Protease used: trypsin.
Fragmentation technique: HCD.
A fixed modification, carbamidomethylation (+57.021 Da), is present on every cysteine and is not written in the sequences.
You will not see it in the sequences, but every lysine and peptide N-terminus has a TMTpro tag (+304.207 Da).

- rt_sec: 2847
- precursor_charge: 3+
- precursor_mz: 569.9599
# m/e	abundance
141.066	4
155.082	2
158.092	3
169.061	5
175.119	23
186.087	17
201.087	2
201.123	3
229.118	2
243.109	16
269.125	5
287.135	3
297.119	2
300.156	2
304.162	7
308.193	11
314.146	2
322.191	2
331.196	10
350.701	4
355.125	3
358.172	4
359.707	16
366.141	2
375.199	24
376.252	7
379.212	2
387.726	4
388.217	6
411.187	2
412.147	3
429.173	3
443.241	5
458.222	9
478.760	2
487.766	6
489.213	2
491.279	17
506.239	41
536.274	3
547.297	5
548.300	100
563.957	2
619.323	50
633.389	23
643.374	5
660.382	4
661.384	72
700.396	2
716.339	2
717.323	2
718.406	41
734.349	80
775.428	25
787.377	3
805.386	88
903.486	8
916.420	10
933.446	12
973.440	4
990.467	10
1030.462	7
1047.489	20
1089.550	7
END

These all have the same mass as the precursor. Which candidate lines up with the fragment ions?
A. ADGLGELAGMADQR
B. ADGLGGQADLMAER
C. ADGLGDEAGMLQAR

Candidate B.

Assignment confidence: 99%
Interpreted peaks:
  548.300 b3
  805.386 y7
  734.349 y6
  661.384 b4
  619.323 y5
  506.239 y4
  718.406 b5
  775.428 b6
  375.199 y3
  633.389 a4
  175.119 y1
  1047.489 y10
  491.279 b2
  186.087 int GQ
  243.109 int GGQ
  933.446 y8
  916.420 y8-NH3
  990.467 y9
  458.222 y8-H2O^2
  903.486 b7
  376.252 b1
  1089.550 b9
  1030.462 y10-NH3
  304.162 y2
  643.374 b4-H2O
  358.172 y3-NH3
  973.440 y9-NH3
  158.092 y1-NH3
  201.123 int DL-CO
  787.377 y7-H2O
  287.135 y2-NH3
  489.213 y4-NH3
  300.156 int ADL
  563.957 parent-H2O^3
  700.396 b5-H2O
  229.118 int DL
  201.087 int AE
  314.146 int GGQA
  716.339 y6-H2O
  717.323 y6-NH3